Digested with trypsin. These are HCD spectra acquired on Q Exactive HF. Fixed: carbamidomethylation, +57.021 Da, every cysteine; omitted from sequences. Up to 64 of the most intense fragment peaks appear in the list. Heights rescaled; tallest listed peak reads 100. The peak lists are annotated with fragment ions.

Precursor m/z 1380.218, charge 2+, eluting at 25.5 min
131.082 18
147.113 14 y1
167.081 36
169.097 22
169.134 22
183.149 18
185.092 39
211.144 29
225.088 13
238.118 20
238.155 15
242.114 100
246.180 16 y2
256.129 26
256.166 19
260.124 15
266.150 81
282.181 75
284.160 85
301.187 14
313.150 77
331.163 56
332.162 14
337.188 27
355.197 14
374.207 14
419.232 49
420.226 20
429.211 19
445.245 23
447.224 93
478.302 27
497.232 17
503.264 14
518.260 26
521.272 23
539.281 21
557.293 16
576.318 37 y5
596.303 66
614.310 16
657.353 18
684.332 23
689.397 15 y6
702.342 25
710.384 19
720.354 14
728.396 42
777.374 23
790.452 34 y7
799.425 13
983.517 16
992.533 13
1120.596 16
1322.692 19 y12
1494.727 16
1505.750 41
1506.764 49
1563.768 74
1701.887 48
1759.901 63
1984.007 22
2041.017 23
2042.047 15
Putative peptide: TPPSVYPLAPGSAAQTNSMVTLGCLVK
Confidence in the match: uncertain
Alternatives: PSAVTESSDDTVSLLRSHRNLFLSK (outside chance)
Different peptides fit this precursor.